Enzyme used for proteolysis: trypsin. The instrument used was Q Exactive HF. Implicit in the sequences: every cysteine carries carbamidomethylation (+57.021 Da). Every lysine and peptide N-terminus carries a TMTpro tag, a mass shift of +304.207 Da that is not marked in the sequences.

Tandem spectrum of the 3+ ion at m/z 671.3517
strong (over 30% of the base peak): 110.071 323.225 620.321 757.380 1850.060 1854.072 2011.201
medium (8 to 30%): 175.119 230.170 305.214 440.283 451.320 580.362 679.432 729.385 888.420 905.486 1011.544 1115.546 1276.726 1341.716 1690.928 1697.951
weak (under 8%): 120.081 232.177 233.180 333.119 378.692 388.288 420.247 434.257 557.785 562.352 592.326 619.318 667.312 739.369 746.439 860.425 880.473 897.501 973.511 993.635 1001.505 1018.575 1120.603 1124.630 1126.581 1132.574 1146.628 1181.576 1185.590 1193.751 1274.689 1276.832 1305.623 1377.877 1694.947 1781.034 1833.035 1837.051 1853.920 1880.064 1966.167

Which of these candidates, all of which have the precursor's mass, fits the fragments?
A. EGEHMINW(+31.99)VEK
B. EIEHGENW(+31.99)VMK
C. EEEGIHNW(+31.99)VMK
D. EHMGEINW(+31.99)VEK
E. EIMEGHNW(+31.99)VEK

Answer: A
Totals of matched b and y ions: 13 for A, 2 for B, 2 for C, 11 for D and 9 for E.

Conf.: probable
Peak assignments: 110.071 [imm H]; 305.214 [whole tag]; 333.119 [int. NW(+31.99)]; 434.257 [b1]; 451.320 [y1]; 562.352 [y2-H2O]; 580.362 [y2]; 592.326 [a3]; 620.321 [b3]; 667.312 [b8++]; 679.432 [y3]; 729.385 [a4]; 739.369 [b4-H2O]; 757.380 [b4]; 860.425 [a5]; 880.473 [y4-NH3]; 888.420 [b5]; 897.501 [y4]; 973.511 [a6]; 1001.505 [b6]; 1011.544 [y5]; 1115.546 [b7]; 1124.630 [y6]